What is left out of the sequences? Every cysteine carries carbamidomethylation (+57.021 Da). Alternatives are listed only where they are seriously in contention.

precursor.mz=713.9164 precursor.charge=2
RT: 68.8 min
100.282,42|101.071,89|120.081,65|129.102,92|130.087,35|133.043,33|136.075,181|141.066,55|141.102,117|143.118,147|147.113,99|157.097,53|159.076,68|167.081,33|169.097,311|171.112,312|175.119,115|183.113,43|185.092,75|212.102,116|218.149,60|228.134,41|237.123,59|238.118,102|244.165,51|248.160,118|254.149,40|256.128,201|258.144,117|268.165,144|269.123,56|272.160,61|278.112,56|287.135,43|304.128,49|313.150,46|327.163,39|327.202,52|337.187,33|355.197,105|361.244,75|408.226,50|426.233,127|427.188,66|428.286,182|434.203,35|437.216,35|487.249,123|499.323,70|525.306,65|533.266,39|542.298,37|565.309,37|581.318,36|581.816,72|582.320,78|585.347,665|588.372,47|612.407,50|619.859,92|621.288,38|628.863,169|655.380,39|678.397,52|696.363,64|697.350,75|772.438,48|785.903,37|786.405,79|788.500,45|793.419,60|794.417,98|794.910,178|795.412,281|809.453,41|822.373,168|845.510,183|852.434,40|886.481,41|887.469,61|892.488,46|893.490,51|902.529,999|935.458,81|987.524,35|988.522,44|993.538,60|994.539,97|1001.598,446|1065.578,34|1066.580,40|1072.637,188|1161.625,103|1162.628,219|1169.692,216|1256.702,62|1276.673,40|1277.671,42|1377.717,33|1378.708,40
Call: VASPAVGGSINIITK
Est. probability: 99%
Molecular formula: C63H111N17O20
Monoisotopic mass: 1425.8191 Da
Cleavages seen: 10 of 14
Observed mass: 1425.818 Da
Fragment ions: 147.113 y1; 248.160 y2; 361.244 y3; 588.372 y5; 845.510 y8; 902.529 y9; 1001.598 y10; 1072.637 y11; 1169.692 y12; 585.347 y12++; 628.863 y13++; 171.112 b2; 258.144 b3; 355.197 b4; 426.233 b5; 525.306 b6; 582.320 b7; 1066.580 b12; 129.102 y1-H2O; 130.087 y1-NH3; 619.859 y13-H2O++; 655.380 y14-H2O++; 337.187 b4-H2O; 408.226 b5-H2O; 143.118 a2; 327.202 a4; 141.066 internal AS-H2O; 141.102 internal PA-CO; 157.097 internal VG; 159.076 internal AS; 167.081 internal SP-H2O; 169.097 internal PA; 185.092 internal SP; 228.134 internal IN; 238.118 internal ASP-H2O; 256.128 internal ASP; 268.165 internal PAV; 327.163 internal ASPA
Probable second peptide in the scan: IGTYNPNTNPATVDLKFDR [z=3] - 175.119 y1; 272.160 b3; 437.216 y3; 565.309 y4; 678.397 y5; 793.419 y6; 892.488 y7; 993.538 y8; 1161.625 y10

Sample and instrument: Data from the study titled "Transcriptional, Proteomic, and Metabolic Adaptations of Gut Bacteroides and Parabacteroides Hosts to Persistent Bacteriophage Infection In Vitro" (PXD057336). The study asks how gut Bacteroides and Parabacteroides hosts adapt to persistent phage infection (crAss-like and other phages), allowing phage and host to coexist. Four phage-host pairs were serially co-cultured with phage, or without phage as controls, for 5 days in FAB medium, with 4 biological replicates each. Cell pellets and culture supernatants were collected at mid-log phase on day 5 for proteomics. Proteins were proteolysed with trypsin. Peptides were fragmented with HCD and the spectra were recorded on Orbitrap Exploris 480.